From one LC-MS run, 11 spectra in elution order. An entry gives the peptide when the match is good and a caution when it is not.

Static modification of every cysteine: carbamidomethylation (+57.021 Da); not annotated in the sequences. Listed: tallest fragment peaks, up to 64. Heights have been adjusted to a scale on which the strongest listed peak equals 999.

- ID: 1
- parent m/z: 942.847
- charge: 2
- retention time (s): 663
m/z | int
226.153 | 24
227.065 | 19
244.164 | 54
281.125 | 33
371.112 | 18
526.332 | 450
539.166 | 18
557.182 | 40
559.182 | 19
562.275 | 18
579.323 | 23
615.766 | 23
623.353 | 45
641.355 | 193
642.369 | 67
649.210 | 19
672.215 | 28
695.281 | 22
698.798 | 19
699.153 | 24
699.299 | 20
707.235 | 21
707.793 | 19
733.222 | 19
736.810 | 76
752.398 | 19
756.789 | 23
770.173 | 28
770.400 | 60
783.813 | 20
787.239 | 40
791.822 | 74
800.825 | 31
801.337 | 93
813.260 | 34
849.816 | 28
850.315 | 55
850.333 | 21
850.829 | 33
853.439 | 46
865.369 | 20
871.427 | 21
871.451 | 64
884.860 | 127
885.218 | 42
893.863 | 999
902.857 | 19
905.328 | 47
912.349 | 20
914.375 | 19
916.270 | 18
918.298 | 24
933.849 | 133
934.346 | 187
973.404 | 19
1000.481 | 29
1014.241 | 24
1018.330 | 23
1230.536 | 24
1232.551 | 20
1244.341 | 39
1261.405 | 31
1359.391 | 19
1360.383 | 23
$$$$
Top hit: EKS[+79.9663]SCDETESDYEPK with an M+1 precursor
How sure: very low
Close rivals: EKSS[+79.9663]CDETESDYEPK with an M+1 precursor (very low)
Localization is not certain.
Ion assignments, assuming the first:
y2 244.164
b5 672.215
b6 787.239
b7 916.270
y2-H2O 226.153
y7-NH3 850.333
precursor-NH3++ 933.849
precursor-NH3++ M+1 934.346

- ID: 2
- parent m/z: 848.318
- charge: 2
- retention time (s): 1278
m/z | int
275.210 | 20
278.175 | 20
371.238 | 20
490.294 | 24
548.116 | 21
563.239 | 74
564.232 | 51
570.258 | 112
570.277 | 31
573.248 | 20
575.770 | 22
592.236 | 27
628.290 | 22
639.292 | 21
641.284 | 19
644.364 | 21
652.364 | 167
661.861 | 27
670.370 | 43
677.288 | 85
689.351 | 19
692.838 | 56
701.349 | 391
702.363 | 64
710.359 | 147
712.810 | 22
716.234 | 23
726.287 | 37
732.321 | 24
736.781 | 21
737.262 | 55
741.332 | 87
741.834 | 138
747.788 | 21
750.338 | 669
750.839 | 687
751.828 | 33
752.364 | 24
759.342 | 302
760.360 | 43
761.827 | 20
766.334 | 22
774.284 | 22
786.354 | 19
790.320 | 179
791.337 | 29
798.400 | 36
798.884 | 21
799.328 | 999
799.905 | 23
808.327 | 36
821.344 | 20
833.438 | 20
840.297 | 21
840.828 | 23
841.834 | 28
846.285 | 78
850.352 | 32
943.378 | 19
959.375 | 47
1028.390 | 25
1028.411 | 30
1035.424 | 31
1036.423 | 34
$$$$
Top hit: RGS[+79.9663]S[+79.9663]LGQIS[+79.9663]GAS[+79.9663]KK
How sure: moderate
Close rivals: -
Ion assignments:
y2 275.210
y5 570.258
y6 737.262
y7 850.352
y9 1035.424
b4 548.116
b7 846.285
b8 959.375
y6-H3PO4 639.292
y7-H3PO4 752.364
b5-H3PO4 563.239
b9-H3PO4 1028.390
b13-H3PO4++ 726.287
precursor-H3PO4++ 799.328
y9 M+1 1036.423

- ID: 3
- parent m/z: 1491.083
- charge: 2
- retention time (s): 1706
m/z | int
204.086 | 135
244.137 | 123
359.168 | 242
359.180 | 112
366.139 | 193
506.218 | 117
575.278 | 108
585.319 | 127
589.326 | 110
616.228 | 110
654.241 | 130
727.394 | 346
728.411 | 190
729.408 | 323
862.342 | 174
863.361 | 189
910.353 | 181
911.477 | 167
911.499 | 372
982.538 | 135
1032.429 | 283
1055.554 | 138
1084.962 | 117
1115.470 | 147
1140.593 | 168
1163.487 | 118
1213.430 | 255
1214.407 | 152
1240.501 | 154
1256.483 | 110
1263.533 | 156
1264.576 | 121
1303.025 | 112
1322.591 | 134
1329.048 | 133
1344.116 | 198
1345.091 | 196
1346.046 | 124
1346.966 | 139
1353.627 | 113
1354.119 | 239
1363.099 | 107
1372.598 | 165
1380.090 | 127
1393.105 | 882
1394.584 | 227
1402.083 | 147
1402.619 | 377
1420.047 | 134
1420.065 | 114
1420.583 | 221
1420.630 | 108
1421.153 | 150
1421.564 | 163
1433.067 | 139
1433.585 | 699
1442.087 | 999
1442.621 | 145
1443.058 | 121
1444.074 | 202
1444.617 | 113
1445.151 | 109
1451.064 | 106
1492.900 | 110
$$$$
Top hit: SRDESASETS[+79.9663]T[+79.9663]PS[+79.9663]EHSAAPSPQVEVR
How sure: very low
Close rivals: S[+79.9663]RDESASETST[+79.9663]PS[+79.9663]EHSAAPSPQVEVR (very low); SRDESAS[+79.9663]ETST[+79.9663]PS[+79.9663]EHSAAPSPQVEVR (very low); SRDES[+79.9663]ASETST[+79.9663]PS[+79.9663]EHSAAPSPQVEVR (very low)
Localization is not certain.
Ion assignments, assuming the first:
y8 911.499
y9 982.538
y11 1140.593
b2 244.137
b3 359.168
b8 862.342
b10-H3PO4 1032.429
b11-H3PO4 1213.430
precursor-H3PO4++ 1442.087

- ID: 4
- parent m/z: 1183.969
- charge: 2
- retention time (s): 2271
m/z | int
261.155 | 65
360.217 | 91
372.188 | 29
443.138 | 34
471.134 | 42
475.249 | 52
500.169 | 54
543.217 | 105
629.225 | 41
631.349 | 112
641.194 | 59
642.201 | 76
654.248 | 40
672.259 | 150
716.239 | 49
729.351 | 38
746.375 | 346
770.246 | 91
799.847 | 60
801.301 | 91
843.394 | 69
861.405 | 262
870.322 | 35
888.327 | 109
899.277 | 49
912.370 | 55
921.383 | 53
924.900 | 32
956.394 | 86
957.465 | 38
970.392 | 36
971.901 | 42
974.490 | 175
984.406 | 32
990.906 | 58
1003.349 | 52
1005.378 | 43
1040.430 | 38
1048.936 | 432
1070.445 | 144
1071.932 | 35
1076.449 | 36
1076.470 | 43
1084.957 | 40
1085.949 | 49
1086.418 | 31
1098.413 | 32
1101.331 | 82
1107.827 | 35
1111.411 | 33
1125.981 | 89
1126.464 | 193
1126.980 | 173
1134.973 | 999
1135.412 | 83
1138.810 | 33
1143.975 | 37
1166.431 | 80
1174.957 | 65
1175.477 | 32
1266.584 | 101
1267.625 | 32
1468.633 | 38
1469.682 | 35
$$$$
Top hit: TAWS[+79.9663]DEESDYEIDDRDVNK
How sure: high
Close rivals: T[+79.9663]AWSDEESDYEIDDRDVNK (very low)
Localization is not certain.
PTMs: phosphorylation on S4
Explained intensity: 66%
Stretches of unproven order: T1-S4, S8-D9, Y10-E11, N18-K19
Ion assignments, assuming the first:
y2 261.155
y3 360.217
y4 475.249
y5 631.349
y6 746.375
y7 861.405
y8 974.490
y10 1266.584
y12 1468.633
y15++ 921.383
b5 641.194
b6 770.246
b7 899.277
b9 1101.331
y6-NH3 729.351
y7-H2O 843.394
y8-NH3 957.465
y15-H2O++ 912.370
y17-H3PO4++ 1048.936
b5-H3PO4 543.217
b6-H3PO4 672.259
b7-H3PO4 801.301
b8-H3PO4 888.327
b9-H3PO4 1003.349
b10-H3PO4 1166.431
precursor-H3PO4++ 1134.973
precursor-H2O++ 1174.957

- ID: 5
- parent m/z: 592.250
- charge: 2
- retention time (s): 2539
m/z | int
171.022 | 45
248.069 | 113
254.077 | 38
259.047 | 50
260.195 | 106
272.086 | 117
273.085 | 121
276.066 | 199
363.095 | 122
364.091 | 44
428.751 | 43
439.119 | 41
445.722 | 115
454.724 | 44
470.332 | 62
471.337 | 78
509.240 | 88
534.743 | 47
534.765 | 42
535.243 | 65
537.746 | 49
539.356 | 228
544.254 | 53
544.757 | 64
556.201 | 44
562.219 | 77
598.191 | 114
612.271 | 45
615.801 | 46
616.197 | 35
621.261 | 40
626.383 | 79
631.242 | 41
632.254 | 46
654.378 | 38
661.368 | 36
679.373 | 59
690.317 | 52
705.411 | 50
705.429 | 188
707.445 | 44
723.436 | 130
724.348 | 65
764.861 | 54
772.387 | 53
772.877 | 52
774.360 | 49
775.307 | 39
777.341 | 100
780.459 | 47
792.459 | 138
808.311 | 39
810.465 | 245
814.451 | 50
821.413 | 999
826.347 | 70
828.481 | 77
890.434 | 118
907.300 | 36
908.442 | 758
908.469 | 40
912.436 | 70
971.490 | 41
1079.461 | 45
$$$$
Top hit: DCSPSS[+79.9663]PLKL
How sure: high
Close rivals: DCSPS[+79.9663]SPLKL (very low)
Localization is not certain.
PTMs: phosphorylation on S6
Explained intensity: 57%
Stretches of unproven order: S5-S6, P7-L8, K9-L10
Ion assignments, assuming the first:
y2 260.195
y4 470.332
y6 724.348
y7 821.413
y8 908.442
y8++ 454.724
y9++ 534.743
b2 276.066
b3 363.095
y5-H3PO4 539.356
y6-H3PO4 626.383
y7-H3PO4 723.436
y8-H3PO4 810.465
y8-H2O 890.434
y8-H2O++ 445.722
b6-H3PO4 616.197
b8-H3PO4 826.347
a2 248.069
SPSS[+79.9663] internal 439.119
PSS[+79.9663]PLK internal 690.317

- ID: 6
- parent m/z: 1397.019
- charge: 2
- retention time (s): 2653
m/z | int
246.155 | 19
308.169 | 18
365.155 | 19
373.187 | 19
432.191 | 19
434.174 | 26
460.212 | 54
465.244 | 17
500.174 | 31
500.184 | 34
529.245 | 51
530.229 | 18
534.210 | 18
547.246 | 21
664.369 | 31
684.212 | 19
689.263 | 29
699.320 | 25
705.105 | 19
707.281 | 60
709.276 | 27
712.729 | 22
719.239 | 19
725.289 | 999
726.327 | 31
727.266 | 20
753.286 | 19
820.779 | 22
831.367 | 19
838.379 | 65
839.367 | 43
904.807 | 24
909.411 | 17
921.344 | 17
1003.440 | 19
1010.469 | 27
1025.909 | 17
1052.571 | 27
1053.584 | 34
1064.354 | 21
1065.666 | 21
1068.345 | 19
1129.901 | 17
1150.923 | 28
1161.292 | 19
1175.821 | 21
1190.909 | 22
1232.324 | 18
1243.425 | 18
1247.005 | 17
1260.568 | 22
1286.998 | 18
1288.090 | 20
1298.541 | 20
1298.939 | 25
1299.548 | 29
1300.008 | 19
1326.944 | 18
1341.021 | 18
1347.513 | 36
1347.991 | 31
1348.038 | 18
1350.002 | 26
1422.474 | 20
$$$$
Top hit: HLGS[+79.9663]EDDETNDEESSTEIPQFSSC
How sure: moderate
Close rivals: HLGSEDDET[+79.9663]NDEESSTEIPQFSSC (very low)
Localization is not certain.
Ion assignments, assuming the first:
y4 500.184
y6 725.289
y7 838.379
b3 308.169
b6 719.239
b9 1064.354
b12 1422.474
y6-H2O 707.281
b13-H3PO4++ 727.266
b16-H2O++ 904.807
precursor-H3PO4++ 1348.038
PQF internal 373.187
PQFSS internal 547.246

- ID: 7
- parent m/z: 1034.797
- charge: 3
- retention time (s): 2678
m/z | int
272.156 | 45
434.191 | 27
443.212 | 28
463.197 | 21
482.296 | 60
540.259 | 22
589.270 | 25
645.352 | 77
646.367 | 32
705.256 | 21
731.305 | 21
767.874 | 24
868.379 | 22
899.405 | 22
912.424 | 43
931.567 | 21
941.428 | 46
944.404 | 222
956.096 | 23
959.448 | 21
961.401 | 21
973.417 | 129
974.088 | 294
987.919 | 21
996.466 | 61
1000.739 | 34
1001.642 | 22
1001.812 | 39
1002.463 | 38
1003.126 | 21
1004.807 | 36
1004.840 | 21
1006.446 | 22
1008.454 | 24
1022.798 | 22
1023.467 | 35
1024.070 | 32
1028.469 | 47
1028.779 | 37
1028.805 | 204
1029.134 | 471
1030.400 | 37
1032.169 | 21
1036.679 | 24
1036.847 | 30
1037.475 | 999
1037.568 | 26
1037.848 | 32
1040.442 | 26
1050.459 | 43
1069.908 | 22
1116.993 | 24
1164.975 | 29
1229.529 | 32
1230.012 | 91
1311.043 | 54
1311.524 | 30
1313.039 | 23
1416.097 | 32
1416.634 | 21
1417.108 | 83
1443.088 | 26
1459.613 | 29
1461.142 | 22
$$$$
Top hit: ALSPIYEDDSSQEDILSSEVS[+79.9663]PGHHGPR
How sure: very low
Close rivals: ALSPIYEDDSSQEDILSS[+79.9663]EVSPGHHGPR (very low); ALSPIYEDDSSQEDILS[+79.9663]SEVSPGHHGPR (very low); ALSPIYEDDSS[+79.9663]QEDILSSEVSPGHHGPR (very low)
Localization is not certain.
Ion assignments, assuming the first:
y9 1023.467
y18++ 1006.446
y21++ 1164.975
y22++ 1229.529
y23++ 1311.043
y25+++ 944.404
y26++ 1459.613
y26+++ 973.417
b3 272.156
b5 482.296
b6 645.352
b26++ 1416.097
y14-H2O++ 767.874
precursor-H2O+++ 1028.779
precursor-NH3+++ 1029.134

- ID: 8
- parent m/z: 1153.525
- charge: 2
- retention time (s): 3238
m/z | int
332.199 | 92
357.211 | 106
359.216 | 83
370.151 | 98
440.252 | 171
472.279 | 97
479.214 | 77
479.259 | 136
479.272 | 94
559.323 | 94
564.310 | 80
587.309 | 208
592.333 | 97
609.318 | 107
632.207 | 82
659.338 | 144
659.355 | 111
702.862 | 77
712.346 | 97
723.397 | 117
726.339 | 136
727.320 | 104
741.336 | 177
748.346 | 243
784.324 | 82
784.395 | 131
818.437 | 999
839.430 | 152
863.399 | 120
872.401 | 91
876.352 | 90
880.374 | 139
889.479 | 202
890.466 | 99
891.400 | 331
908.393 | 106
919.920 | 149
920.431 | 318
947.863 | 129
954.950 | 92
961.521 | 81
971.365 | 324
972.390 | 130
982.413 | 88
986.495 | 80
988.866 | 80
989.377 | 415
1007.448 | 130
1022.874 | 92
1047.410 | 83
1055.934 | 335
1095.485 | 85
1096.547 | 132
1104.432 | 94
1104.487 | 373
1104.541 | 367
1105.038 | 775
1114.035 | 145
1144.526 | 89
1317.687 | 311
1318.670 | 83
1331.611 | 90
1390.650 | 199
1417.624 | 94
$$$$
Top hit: KLDTFCGS[+79.9663]PPYAAPELFQGK
How sure: low
Close rivals: KLDT[+79.9663]FCGSPPYAAPELFQGK (low)
Localization is not certain.
Ion assignments, assuming the first:
y3 332.199
y4 479.259
y7 818.437
y8 889.479
y12 1317.687
y12++ 659.338
b3 357.211
b8 989.377
b4-H2O 440.252
b5-H2O 587.309
b6-NH3 748.346
b8-H3PO4 891.400
b8-H2O 971.365
b13-H3PO4 1390.650
b14-H2O++ 784.324
precursor-H3PO4++ 1104.541
precursor-H2O++ 1144.526
precursor-H3PO4++ M+1 1105.038

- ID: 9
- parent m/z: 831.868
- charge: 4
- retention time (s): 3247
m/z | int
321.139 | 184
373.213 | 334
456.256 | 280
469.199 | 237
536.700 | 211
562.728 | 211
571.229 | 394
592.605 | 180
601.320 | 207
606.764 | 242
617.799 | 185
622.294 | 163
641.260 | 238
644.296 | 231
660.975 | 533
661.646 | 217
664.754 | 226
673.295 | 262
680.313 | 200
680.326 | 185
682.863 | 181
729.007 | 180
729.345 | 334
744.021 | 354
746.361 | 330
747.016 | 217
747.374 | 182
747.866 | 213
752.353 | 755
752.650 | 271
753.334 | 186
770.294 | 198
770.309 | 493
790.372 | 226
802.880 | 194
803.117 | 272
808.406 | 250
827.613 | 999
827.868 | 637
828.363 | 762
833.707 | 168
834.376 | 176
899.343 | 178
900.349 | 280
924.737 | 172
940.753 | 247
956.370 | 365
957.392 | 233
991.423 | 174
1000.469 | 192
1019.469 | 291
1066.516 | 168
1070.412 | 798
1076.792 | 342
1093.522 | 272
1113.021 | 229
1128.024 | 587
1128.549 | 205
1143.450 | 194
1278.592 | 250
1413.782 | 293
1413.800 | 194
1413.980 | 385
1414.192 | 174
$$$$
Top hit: PSLAELHDELEKEPFEDGFANGEEST[+79.9663]PTR
How sure: moderate
Close rivals: PSLAELHDELEKEPFEDGFANGEES[+79.9663]TPTR (very low)
Localization is not certain.
Ion assignments, assuming the first:
y3 373.213
y5 641.260
y5++ 321.139
y6 770.309
y7 899.343
y8 956.370
y9 1070.412
y10++ 571.229
b11++ 617.799
b13++ 746.361
b16+++ 622.294
b20++ 1128.024
b20+++ 752.353
b21+++ 790.372
y4-H3PO4 456.256
y10-NH3++ 562.728
y12-NH3++ 664.754
precursor-NH3++++ 827.613
precursor-NH3++++ M+1 827.868

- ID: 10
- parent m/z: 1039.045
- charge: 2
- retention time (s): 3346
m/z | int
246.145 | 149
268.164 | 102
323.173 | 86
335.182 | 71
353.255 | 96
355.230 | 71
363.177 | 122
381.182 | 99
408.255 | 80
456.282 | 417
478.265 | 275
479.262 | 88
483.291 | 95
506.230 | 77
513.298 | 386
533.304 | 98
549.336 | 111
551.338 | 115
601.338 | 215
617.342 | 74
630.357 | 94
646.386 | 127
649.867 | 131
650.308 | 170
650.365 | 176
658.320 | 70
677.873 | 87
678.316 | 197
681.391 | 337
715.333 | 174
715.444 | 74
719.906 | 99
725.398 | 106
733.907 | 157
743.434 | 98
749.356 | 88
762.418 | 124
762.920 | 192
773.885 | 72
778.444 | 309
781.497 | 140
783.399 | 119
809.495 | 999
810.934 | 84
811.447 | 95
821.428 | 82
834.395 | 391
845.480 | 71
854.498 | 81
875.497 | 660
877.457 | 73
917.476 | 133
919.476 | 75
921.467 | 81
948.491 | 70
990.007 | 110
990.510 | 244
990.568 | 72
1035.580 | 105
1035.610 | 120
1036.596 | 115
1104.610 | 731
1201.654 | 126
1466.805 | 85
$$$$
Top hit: GLLAQGLRPES[+79.9663]PPPAGPLLN
How sure: very high
Close rivals: -
PTMs: phosphorylation on S11
Explained intensity: 57%
Stretches of unproven order: G1-A4, G6-R8, P9-E10, P14-A15, P17-L18, L19-N20
Ion assignments:
y2 246.145
y4 456.282
y5 513.298
y7 681.391
y8 778.444
y9 875.497
b4 355.230
b5 483.291
b8 809.495
b10 1035.580
b11-H3PO4 1104.610
b12-H3PO4 1201.654
b12-H3PO4++ 601.338
b13-H3PO4++ 649.867
b15-H3PO4 1466.805
b15-H3PO4++ 733.907
b15-H2O++ 773.885
b16-H3PO4++ 762.418
b17-H3PO4++ 810.934
a8 781.497
GPL internal 268.164
PPAGPL internal 533.304
PAGPLL internal 549.336
b13-H3PO4++ M+1 650.365
b16-H3PO4++ M+1 762.920

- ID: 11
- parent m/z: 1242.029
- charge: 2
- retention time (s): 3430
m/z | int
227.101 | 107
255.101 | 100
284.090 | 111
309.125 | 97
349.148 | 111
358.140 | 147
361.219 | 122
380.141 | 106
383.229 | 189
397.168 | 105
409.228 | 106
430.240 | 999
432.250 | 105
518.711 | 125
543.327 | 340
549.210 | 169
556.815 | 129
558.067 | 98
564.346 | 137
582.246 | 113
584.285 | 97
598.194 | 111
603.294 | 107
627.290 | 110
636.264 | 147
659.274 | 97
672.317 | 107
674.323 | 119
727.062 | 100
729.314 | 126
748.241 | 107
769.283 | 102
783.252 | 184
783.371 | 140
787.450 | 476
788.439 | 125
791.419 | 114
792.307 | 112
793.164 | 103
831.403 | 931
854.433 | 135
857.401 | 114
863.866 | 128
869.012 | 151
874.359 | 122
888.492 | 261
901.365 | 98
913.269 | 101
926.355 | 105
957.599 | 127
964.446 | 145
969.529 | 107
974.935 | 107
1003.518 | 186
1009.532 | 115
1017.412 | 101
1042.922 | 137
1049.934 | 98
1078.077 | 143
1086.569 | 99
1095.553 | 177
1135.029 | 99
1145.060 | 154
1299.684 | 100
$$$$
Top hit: S[+79.9663]SLSSLS[+79.9663]PPSS[+79.9663]PLDTPFLPASR
How sure: very low
Close rivals: SSLS[+79.9663]SLS[+79.9663]PPSS[+79.9663]PLDTPFLPASR (very low); SSLSS[+79.9663]LS[+79.9663]PPSS[+79.9663]PLDTPFLPASR (very low); SS[+79.9663]LSSLS[+79.9663]PPSS[+79.9663]PLDTPFLPASR (very low)
Localization is not certain.
Ion assignments, assuming the first:
y4 430.240
y5 543.327
y7 787.450
y8 888.492
y9 1003.518
y15++ 831.403

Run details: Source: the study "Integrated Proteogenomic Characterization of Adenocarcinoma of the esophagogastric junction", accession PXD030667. Species of origin: Homo sapiens. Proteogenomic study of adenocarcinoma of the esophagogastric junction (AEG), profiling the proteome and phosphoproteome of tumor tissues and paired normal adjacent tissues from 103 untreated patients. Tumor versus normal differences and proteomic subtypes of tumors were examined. Proteolytic enzyme: trypsin. Instrument of acquisition: autoflex.